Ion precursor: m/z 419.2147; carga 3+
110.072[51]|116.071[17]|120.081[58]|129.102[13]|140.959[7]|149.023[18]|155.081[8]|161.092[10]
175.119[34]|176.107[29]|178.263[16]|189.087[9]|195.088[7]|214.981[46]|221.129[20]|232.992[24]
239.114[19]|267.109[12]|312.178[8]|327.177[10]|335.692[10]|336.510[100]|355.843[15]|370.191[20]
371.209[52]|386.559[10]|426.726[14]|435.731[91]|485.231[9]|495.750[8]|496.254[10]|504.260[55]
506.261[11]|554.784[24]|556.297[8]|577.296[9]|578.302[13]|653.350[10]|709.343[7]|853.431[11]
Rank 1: FTHEAPNQRR (0.99)
Modified residues: none | Calculated monoisotopic mass: 1254.6218 Da | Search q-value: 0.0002 | Protein match: tRNA (34-2'-O)-methyltransferase regulator WDR6 (WDR6, Q9NNW5) | Location: 919-928 | Taxon: Homo sapiens | Measured neutral mass: 1254.622 Da | Residues the ladder does not order: P6-R9
Marked peaks: 175.119 = y1 +R; 335.692 = y5^2; 371.209 = y6^2 +A; 435.731 = y7^2 +E; 504.260 = y8^2 +H; 336.510 = y8^3; 554.784 = y9^2 +T; 370.191 = y9^3; 556.297 = y4-NH3; 653.350 = y5-NH3; 327.177 = y5-NH3^2; 853.431 = y7-NH3; 426.726 = y7-H2O^2; 495.750 = y8-NH3^2; 221.129 = a2; 239.114 = int. TH; 267.109 = int. HE; 110.072 = H immonium; 120.081 = F immonium; 496.254 = y8-NH3^2+i

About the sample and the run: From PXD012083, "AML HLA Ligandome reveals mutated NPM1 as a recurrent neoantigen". Source organism: Homo sapiens. Sample conditions: clinical group: acute myeloid leukemia; extract: HLA-bound peptides (immunoprecipitation). There was no protease digestion in this experiment. Which fragmentation method? HCD.